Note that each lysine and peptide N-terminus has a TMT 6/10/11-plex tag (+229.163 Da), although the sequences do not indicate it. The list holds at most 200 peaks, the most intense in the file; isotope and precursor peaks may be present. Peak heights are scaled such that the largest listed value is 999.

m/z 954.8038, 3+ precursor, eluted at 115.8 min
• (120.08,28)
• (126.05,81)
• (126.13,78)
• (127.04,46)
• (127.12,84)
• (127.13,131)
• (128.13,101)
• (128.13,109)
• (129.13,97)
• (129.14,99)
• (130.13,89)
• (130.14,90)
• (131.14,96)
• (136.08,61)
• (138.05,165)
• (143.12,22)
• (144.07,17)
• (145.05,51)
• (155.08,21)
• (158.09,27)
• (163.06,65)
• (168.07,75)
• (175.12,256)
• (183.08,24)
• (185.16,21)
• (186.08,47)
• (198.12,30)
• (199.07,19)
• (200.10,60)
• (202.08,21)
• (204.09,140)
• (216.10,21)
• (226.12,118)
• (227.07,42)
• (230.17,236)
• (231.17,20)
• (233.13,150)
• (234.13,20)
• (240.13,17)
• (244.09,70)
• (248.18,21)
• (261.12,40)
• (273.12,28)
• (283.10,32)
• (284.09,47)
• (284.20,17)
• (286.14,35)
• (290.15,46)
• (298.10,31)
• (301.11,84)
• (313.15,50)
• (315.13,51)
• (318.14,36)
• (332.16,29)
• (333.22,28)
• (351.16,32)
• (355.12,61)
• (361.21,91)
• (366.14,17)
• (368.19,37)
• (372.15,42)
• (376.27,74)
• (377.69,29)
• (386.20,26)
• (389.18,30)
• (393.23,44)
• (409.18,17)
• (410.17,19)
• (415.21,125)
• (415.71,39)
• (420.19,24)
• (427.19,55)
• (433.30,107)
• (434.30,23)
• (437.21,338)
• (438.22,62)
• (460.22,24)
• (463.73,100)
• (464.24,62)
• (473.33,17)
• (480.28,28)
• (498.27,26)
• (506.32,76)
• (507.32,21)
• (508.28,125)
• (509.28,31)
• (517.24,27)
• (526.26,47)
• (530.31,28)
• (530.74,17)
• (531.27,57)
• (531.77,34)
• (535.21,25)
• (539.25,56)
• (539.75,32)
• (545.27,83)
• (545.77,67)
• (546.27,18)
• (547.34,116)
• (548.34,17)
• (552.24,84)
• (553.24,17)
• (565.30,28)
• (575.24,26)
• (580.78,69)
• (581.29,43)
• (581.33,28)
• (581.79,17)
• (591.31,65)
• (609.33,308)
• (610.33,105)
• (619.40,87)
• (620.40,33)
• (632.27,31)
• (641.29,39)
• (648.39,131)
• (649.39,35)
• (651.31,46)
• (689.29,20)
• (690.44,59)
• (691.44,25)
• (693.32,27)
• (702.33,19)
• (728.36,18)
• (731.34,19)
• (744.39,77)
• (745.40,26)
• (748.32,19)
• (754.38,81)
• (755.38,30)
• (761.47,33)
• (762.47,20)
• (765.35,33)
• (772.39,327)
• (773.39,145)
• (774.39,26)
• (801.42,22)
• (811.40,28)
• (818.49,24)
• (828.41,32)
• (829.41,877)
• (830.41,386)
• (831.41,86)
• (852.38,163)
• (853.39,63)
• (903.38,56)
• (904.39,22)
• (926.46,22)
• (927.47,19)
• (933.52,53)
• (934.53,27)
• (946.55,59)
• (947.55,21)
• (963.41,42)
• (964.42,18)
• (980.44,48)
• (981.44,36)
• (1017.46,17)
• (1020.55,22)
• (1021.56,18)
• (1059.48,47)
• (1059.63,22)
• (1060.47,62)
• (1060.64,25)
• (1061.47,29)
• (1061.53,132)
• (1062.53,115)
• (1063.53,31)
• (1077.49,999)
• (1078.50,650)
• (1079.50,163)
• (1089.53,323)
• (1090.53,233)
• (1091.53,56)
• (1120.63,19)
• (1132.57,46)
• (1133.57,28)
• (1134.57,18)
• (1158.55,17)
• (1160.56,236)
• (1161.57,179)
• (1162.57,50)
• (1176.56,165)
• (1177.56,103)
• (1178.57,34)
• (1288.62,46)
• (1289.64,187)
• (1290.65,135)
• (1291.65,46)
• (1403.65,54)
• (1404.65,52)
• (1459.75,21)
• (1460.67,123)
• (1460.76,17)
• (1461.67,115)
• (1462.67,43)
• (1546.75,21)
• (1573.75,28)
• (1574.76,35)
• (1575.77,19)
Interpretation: MFTYGPYAQDGILVPQSNVDFDR - secure
Formula: C127[13C]4H193N30[15N]O39S
Theoretical neutral mass: 2861.3897 Da
Explained intensity: 77%
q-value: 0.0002
Observed mass: 2861.390 Da
Order taken from the database: none
Fragment annotation: y9 at 1077.49; b5 at 829.41; y9 13C at 1078.50; b5 13C at 830.41; y3 at 437.21; b4 at 772.39; b7 at 1089.53; b3 at 609.33; y1 at 175.12; whole tag at 230.17; b8 at 1160.56; b7 13C at 1090.53; y11 at 1289.64; b8 13C at 1161.57; y10 at 1176.56; y9 13C2 at 1079.50; y7 at 852.38; internal PY-CO at 233.13; b4 13C at 773.39; y11 13C at 1290.65; a7 at 1061.53; reporter ion at 127.13; b2 at 508.28; b11 at 1460.67; internal PQ at 226.12; b11 13C at 1461.67; a7 13C at 1062.53; reporter ion at 128.13; b3 13C at 610.33; y10 13C at 1177.56; reporter ion at 128.13; reporter ion at 129.14; reporter ion at 129.13; reporter ion at 131.14; b1 at 361.21; reporter ion at 130.14; reporter ion at 130.13; b5 13C2 at 831.41; reporter ion at 127.12; internal QDG at 301.11; y4 at 552.24; b4-H2O at 754.38; reporter ion at 126.13; a4 at 744.39; internal QD at 244.09; b3-H2O at 591.31; y7 13C at 853.39; y3 13C at 438.22; y9-NH3 at 1060.47; Imm-Y at 136.08; internal AQ at 200.10; b7 13C2 at 1091.53; y9^2 at 539.25; internal PQSN at 427.19; b10 at 1403.65; b10 13C at 1404.65; internal AQD at 315.13; b8 13C2 at 1162.57; internal PQS at 313.15; y8 at 980.44; y9-H2O at 1059.48; internal PQSNV at 526.26; y2 at 290.15; a8 at 1132.57; y5 at 651.31; y11 13C2 at 1291.65; b9 at 1288.62; b11 13C2 at 1462.67; y8-NH3 at 963.41; internal AQDG at 372.15; internal PY at 261.12; internal PQSNVD at 641.29; internal YGP at 318.14; y8 13C at 981.44; internal DGI at 286.14; b12 13C at 1574.76; y10 13C2 at 1178.57; y6 at 765.35; y9^2 13C at 539.75; a7 13C2 at 1063.53; internal PYAQDG at 632.27; b2 13C at 509.28; internal PQ-CO at 198.12; internal GPYA at 389.18; b4-H2O 13C at 755.38; y9-NH3 13C at 1061.47; internal PYA at 332.16; a3 at 581.33; a2 at 480.28; b5-H2O at 811.40; y2-NH3 at 273.12; a8 13C at 1133.57; b12 at 1573.75; a1 at 333.22; Imm-F at 120.08; y1-NH3 at 158.09; internal PYAQD at 575.24; a4 13C at 745.40; b4 13C2 at 774.39; y4-NH3 at 535.21; internal PYAQ at 460.22; y3-NH3 at 420.19; b6 at 926.46; a5 at 801.42; internal GP at 155.08; internal QS at 216.10; y13 at 1459.75; internal SN at 202.08; whole tag 13C at 231.17; internal PY-CO 13C at 234.13; b6 13C at 927.47; b12 13C2 at 1575.77; y6-NH3 at 748.32; a8 13C2 at 1134.57; y8-NH3 13C at 964.42; y9-NH3^2 at 530.74; y4 13C at 553.24; y13 13C at 1460.76; y10-H2O at 1158.55; internal GIL at 284.20

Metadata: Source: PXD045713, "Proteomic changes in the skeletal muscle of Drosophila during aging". Organism: Drosophila melanogaster. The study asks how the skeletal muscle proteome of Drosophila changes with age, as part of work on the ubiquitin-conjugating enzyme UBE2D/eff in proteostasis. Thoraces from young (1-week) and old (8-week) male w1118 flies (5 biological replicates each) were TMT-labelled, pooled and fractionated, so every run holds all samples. Digestion of the proteins employed trypsin. MS2 spectra: HCD, acquired on Orbitrap Fusion.